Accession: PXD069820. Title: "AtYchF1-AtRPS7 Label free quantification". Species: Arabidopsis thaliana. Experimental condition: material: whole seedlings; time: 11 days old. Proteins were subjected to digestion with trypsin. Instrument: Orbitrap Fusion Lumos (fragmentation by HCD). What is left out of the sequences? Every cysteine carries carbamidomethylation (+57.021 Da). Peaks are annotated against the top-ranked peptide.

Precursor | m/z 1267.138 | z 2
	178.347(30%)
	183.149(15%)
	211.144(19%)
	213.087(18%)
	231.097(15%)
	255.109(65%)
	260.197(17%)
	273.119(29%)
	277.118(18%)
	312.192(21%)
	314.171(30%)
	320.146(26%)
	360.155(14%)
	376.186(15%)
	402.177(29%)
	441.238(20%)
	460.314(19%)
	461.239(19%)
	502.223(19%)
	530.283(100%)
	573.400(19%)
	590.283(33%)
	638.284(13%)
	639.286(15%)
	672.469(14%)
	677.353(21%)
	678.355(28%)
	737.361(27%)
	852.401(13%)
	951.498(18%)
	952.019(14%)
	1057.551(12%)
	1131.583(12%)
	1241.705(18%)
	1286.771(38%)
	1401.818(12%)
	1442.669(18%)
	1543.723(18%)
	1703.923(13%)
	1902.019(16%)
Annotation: 260.197 = y2 +IK | 460.314 = y4 +SI | 573.400 = y5 +L | 672.469 = y6 +V | 1286.771 = y11 | 1703.923 = y15 | 1902.019 = y17 +PT | 1057.551 = y19^2+ +PD | 273.119 = b3 +NGT | 255.109 = b3-H2O | 402.177 = b4-H2O | 360.155 = int FPD
Sequence: NGTFPDPTSTDNPEFQIVLSIIK
Confidence: fairly confident, 90%
Formula: C114H177N27O38; Calculated mass: 2532.2748 Da; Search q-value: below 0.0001; Protein: Adenosylhomocysteinase 2 (SAHH2, Q9LK36); Location: 160-182; Species: Arabidopsis thaliana